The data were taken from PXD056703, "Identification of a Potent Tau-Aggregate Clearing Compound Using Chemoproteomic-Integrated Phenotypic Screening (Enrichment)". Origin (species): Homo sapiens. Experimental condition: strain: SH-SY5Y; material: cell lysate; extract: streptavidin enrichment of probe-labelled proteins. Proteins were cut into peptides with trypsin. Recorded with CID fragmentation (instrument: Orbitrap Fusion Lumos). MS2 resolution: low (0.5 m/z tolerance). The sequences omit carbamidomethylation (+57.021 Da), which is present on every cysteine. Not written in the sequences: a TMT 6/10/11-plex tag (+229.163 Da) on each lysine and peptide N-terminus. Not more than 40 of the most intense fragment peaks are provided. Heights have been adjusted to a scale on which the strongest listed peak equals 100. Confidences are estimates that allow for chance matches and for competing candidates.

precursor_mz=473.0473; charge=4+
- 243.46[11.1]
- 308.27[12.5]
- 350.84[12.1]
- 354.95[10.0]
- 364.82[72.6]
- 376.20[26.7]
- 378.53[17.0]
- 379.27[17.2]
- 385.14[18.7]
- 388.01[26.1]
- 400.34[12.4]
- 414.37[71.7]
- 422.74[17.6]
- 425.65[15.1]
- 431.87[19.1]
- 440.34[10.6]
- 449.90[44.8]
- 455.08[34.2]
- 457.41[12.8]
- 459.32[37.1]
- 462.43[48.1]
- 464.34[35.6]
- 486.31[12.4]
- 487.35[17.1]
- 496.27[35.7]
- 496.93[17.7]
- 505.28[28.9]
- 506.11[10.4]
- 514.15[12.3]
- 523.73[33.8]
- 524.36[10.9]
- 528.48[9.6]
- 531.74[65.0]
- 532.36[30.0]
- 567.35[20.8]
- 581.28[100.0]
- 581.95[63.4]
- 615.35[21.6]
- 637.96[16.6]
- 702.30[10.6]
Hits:
1. ATVNLLGEEKK, 99%
Precursor error: -0.1 ppm
Protein match: Receptor expression-enhancing protein 5 (REEP5, Q00765)
Neutral mass: 1888.160 Da
Order not shown by the fragments: A1-N4, L6-G7, E9-K10
Interpreted peaks: 364.82 = b5^2+, 376.20 = y1, 431.87 = y3^2+, 449.90 = b7^2+, 581.28 = y6^2+, 615.35 = b4, 637.96 = y7^2+